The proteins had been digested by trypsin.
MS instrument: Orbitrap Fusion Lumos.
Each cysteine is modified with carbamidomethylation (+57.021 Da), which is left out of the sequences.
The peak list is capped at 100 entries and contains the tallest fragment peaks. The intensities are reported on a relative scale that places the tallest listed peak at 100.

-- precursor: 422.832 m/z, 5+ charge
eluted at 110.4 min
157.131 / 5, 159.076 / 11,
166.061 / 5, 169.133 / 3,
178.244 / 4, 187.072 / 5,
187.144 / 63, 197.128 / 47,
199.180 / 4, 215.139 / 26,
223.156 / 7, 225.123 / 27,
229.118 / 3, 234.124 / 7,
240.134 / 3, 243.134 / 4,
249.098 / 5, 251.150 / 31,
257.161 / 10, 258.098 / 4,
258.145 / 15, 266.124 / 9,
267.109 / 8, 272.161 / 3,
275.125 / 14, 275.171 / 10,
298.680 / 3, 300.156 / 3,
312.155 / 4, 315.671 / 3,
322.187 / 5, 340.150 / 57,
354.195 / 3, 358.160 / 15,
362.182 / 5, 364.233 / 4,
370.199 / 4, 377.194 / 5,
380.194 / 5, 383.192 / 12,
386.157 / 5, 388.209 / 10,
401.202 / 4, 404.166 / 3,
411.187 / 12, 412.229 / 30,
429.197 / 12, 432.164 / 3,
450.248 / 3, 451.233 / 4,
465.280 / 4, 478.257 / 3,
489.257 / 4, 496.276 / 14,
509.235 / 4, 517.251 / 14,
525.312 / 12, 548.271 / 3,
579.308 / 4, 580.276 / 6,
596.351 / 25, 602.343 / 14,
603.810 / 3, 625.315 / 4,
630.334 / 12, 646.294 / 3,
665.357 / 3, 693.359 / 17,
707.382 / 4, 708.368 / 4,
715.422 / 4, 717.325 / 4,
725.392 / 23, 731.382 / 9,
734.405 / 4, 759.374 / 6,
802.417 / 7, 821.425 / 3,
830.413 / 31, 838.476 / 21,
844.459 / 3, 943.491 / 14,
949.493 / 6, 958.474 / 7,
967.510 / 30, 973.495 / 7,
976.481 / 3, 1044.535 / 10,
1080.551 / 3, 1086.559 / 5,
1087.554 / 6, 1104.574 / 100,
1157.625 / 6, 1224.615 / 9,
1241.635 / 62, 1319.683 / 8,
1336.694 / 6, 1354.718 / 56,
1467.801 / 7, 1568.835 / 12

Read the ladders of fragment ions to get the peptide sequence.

The precursor sits at m/z 422.832 with charge 5+, so the neutral mass is 2109.124 Da.

In the y series, reading runs from the C-terminus and begins at water plus a proton (19.018):
y2 275.171: +256.153 = tentatively K + Q, order unknown
y3 412.229: +137.058 = H
y4 525.312: +113.083 = L/I
y5 596.351: +71.039 = A
y6 725.392: +129.041 = E
y7 838.476: +113.084 = L/I
y8 967.510: +129.034 = E
y9 1104.574: +137.064 = H
y10 1241.635: +137.061 = H
y11 1354.718: +113.083 = L/I
y12 1467.801: +113.083 = L/I
What is left from the last y ion to MH+: 642.33 = an unread stretch

Beginning at a proton (1.007), read the b ions from the N-terminus:
b2 243.134: +242.127 = tentatively E + L/I, or K + N, order unknown
b3 358.160: +115.026 = D
b4 429.197: +71.037 = A

Between the cleavages of b 429.197 and y 1467.801, by the precursor mass: 214.14 = tentatively L/I + T, order unknown

Sequence with mass gaps: [242.127 Da]DA[214.14 Da]LLHHELEALH[256.153 Da]. Leu and Ile weigh the same, so both are written L.

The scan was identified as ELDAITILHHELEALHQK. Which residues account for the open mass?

242.127 Da is EL, whose residues add up to 242.127.
214.14 Da is IT, whose residues add up to 214.132.
256.153 Da is QK, whose residues add up to 256.154.
Calculated mass 2109.122 Da; observed 2109.124 Da.

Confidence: 99%
Identified fragments: 275.17 = y2 +QK; 412.23 = y3 +H; 525.31 = y4 +L; 596.35 = y5 +A; 298.68 = y5^2+; 725.39 = y6 +E; 838.48 = y7 +L; 967.51 = y8 +E; 1104.57 = y9 +H; 1241.64 = y10 +H; 1354.72 = y11 +L; 1467.80 = y12 +I; 734.41 = y12^2+; 243.13 = b2 +EL; 358.16 = b3 +D; 429.20 = b4 +A; 257.16 = y2-18; 258.15 = y2-17; 707.38 = y6-18; 708.37 = y6-17; 354.20 = y6-18^2+; 1086.56 = y9-18; 1087.55 = y9-17; 1224.62 = y10-17; 225.12 = b2-18; 340.15 = b3-18; 411.19 = b4-18; 625.32 = b6-18; 215.14 = a2; 401.20 = a4; 159.08 = int(DA-28); 187.07 = int(DA); 223.16 = int(LH-28); 229.12 = int(LD); 249.10 = int(HE-18); 251.15 = int(LH); 266.12 = int(HQ); 267.11 = int(HE); 275.13 = int(HH); 300.16 = int(LDA); 322.19 = int(ALH); 362.18 = int(HEL-18); 364.23 = int(ILH); 380.19 = int(HEL); 386.16 = int(HHE-18); 388.21 = int(LHH); 404.17 = int(HHE); 450.25 = int(ALHQ); 465.28 = int(TILH); 509.24 = int(HELE); 517.25 = int(LHHE)